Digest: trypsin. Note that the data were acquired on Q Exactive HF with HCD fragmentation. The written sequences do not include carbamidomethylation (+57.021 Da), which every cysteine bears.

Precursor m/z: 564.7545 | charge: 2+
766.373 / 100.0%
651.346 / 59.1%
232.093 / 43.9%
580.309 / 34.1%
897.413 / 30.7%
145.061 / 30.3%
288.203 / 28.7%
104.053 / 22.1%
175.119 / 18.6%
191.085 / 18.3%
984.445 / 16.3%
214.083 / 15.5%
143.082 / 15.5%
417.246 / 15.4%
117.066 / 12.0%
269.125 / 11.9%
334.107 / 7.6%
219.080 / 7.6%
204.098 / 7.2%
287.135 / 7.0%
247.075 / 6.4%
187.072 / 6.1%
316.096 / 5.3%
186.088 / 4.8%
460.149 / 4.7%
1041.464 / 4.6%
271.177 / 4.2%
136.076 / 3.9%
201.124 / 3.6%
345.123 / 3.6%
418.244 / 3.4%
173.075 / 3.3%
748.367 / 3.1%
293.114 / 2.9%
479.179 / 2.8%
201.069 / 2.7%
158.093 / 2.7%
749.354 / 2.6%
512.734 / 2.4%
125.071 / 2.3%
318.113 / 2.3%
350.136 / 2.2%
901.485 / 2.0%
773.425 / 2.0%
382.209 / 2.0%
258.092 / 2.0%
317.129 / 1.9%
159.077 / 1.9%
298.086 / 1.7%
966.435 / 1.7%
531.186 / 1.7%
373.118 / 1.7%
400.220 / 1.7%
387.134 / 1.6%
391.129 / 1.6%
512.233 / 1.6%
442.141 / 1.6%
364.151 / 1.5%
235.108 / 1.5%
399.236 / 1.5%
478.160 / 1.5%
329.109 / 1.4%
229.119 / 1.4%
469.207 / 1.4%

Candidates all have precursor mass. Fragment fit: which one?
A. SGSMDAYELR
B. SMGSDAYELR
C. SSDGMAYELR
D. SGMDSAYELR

Answer: A, SGSMDAYELR. b and y ions matched to peaks: 12 for A, 9 for B, 7 for C and 10 for D.

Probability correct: 99%
Matched peaks:
imm M	104.053
a2	117.066
imm Y	136.076
b2	145.061
y1-NH3	158.093
internal-DA-CO	159.077
y1	175.119
internal-DA	187.072
internal-SM-CO	191.085
internal-SM-H2O	201.069
a3	204.098
b3-H2O	214.083
internal-SM	219.080
b3	232.093
internal-AY	235.108
internal-MD	247.075
y2-NH3	271.177
y2	288.203
internal-YE	293.114
internal-SMD-H2O	316.096
internal-MDA	318.113
internal-SMD	334.107
b4-H2O	345.123
internal-DAY	350.136
internal-AYE	364.151
internal-GSMD	391.129
y3-H2O	399.236
y3-NH3	400.220
y3	417.246
b5-H2O	460.149
b5	478.160
internal-DAYE	479.179
y9-H2O²⁺	512.233
b6-H2O	531.186
y4	580.309
y5	651.346
y6-H2O	748.367
y6-NH3	749.354
y6	766.373
y7	897.413
y8-H2O	966.435
y8	984.445
y9	1041.464